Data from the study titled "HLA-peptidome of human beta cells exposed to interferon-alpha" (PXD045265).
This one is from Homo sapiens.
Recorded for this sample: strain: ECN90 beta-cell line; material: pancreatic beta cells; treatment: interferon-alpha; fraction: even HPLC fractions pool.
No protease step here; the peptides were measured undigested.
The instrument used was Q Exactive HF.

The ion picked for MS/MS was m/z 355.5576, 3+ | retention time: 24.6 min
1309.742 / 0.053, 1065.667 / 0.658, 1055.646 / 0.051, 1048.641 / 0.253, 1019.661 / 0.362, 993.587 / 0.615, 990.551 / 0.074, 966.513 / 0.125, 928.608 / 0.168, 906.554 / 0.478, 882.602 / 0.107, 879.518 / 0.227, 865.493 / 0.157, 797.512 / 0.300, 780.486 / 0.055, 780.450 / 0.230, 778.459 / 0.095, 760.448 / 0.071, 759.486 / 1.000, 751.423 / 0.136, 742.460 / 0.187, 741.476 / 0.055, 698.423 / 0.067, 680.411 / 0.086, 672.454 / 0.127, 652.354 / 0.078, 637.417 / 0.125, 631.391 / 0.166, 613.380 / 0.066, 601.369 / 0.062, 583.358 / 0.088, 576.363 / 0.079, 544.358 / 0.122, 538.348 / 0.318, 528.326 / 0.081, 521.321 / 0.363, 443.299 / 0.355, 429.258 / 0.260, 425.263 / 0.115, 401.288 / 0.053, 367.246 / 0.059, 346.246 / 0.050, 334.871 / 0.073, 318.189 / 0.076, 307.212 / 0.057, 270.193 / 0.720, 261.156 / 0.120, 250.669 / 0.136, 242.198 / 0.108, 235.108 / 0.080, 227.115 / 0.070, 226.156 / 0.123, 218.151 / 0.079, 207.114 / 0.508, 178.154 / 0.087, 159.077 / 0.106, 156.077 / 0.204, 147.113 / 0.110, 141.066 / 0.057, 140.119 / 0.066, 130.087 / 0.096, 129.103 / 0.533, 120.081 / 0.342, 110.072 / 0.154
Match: RLPPGTPKAK
Chance of being right: 0.99
Chemical formula: C48H85N15O12 | Matched intensity: 23% | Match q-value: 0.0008 | Source protein: Trafficking protein particle complex subunit 14 (TRAPPC14, Q8WVR3) | Protein's organism: Homo sapiens | Order taken from the database: R1-L2
Peaks accounted for: y1-H2O (129.10), y1-NH3 (130.09), y1 (147.11), y2 (218.15), a2 (242.20), b2 (270.19), y3 (346.25), b3 (367.25), y4 (443.30), b5 (521.32), y6-H2O (583.36), y6 (601.37), y7-H2O (680.41), y7 (698.42)